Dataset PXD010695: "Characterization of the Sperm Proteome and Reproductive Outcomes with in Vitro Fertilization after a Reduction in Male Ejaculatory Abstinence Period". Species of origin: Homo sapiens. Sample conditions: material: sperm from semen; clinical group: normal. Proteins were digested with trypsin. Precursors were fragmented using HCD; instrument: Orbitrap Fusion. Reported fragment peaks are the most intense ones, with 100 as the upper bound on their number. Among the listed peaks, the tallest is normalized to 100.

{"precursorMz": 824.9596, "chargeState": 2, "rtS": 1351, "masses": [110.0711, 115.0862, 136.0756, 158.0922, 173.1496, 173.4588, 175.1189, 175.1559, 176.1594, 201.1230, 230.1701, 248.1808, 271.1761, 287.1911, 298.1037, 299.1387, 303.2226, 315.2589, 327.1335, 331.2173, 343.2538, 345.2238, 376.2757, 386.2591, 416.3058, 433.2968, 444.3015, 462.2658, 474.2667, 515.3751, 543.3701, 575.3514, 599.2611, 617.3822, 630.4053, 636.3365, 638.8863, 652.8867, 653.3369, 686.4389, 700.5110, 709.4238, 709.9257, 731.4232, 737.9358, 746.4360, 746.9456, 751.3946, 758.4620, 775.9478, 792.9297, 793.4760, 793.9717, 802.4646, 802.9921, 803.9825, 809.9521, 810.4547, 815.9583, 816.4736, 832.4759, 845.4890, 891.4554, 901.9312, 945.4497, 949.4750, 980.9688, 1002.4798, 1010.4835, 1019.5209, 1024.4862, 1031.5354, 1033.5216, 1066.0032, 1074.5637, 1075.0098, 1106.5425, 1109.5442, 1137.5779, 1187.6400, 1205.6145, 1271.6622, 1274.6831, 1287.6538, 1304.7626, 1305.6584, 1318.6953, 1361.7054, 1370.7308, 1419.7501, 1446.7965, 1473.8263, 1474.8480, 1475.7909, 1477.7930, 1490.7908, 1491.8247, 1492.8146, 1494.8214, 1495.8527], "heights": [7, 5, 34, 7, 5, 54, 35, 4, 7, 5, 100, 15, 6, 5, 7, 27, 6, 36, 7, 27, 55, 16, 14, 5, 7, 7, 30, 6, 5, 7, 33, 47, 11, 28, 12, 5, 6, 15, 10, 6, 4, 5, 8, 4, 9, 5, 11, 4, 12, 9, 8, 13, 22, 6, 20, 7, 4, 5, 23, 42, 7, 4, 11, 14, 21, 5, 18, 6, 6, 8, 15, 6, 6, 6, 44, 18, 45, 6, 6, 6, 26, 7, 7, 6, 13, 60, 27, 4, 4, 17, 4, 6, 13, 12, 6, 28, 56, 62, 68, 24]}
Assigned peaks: y1-NH3 at 158.0922, y1 at 175.1189, tag ion at 230.1701, y2-NH3 at 271.1761, a1 at 303.2226, b1 at 331.2173, a2 at 416.3058, b2 at 444.3015, y4 at 462.2658, a3 at 515.3751, b3 at 543.3701, y5 at 575.3514, b4 at 630.4053, b5 at 758.4620, p-H2O++ at 815.9583, b6 at 845.4890, y8 at 891.4554, y9-NH3 at 1002.4798, y9 at 1019.5209, b8 at 1074.5637, y10 at 1106.5425, b9 at 1187.6400, y11 at 1205.6145, b10 at 1274.6831, y12 at 1318.6953, b11 at 1361.7054
Matches:
  [+229.1629]-TLVSQSNDLSSLR (prob. 99%)
Formula: C66[13C]4H122N19[15N]O25 | Precursor error: +3.1 ppm | Backbone bonds with an ion: 11 of 12 | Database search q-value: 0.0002 | Order taken from the database: N7-D8